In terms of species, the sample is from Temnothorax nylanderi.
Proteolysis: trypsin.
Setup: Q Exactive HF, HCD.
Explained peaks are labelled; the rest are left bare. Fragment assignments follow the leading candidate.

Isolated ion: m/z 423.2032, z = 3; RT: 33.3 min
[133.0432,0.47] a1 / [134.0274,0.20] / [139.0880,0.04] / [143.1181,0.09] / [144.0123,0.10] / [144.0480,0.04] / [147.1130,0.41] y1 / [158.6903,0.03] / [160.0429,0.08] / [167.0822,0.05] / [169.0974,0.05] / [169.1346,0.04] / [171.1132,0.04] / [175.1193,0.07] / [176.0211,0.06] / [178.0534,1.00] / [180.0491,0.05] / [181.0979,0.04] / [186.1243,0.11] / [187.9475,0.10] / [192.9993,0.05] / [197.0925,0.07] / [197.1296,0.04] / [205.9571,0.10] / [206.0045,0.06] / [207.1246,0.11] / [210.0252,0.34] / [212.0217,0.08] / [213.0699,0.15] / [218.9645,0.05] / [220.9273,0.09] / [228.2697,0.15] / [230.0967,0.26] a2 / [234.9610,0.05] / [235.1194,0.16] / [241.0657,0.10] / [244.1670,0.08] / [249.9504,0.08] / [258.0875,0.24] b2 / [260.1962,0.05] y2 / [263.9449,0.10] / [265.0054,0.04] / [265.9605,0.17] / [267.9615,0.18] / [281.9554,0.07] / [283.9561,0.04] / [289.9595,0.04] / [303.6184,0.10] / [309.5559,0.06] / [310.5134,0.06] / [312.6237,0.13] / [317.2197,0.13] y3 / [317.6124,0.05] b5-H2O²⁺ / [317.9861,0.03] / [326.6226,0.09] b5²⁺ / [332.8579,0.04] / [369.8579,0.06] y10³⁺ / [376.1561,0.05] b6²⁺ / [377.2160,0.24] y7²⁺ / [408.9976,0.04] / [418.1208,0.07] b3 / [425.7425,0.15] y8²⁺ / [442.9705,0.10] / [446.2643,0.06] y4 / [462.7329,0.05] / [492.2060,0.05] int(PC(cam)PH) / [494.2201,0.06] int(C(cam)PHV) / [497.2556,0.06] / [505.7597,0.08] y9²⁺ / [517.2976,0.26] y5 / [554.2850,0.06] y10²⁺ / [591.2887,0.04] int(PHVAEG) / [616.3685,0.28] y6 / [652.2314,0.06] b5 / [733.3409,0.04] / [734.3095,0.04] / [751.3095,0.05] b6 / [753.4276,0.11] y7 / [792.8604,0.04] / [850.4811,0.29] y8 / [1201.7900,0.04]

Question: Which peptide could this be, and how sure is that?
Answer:
* C(cam)PC(cam)PHVAEGLK (0.99)